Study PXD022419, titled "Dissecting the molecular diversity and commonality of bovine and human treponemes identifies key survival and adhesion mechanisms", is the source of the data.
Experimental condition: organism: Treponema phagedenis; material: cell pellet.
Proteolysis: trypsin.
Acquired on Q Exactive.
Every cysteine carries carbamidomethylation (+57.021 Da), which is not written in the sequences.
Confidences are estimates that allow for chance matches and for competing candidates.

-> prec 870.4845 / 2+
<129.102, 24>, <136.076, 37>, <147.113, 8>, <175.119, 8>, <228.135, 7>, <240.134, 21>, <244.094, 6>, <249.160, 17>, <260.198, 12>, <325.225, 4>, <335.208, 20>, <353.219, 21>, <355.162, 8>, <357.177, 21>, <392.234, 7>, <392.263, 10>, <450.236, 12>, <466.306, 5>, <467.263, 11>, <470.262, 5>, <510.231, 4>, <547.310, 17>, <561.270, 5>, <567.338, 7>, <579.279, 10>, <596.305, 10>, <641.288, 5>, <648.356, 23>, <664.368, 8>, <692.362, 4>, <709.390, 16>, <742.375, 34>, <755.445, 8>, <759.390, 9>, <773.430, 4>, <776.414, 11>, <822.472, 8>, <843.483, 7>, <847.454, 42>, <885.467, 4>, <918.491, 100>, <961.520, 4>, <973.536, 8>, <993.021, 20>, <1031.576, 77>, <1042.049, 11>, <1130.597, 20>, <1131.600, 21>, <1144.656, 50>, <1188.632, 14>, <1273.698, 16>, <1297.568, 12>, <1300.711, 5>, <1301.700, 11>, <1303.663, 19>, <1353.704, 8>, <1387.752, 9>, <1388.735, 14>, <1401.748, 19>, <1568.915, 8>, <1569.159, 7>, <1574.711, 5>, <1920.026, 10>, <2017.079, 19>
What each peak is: 147.113 y1 +K; 260.198 y2 +I; 547.310 y5 +GTE; 648.356 y6 +T; 776.414 y7 +Q; 847.454 y8 +A; 918.491 y9 +A; 1031.576 y10 +I; 1144.656 y11 +L; 1273.698 y12 +E; 1387.752 y13 +N; 240.134 b2 +(pyro)-QK; 353.219 b3 +I; 467.263 b4 +N; 596.305 b5 +E; 709.390 b6 +L; 822.472 b7 +I; 129.102 y1-H2O; 759.390 y7-NH3; 335.208 b3-H2O; 450.236 b4-NH3; 579.279 b5-NH3; 692.362 b6-NH3; 325.225 a3; 228.135 int(IN); 244.094 int(NE); 357.177 int(INE); 470.262 int(INEL)
Possible identities:
1. (pyro)-QKINELIAAQTGTEIK 0.99
Molecular formula: C76H130N20O26; Theoretical neutral mass: 1738.9465 Da; Backbone bonds with an ion: 12 of 15
Another precursor seems to contribute: QGDVQPPPQM(ox)ITGIGTEYIHGVVR (3+), giving 175.119 y1; 567.338 y5; 843.483 y7; 1130.597 y10; 1300.711 y12; 1401.748 y13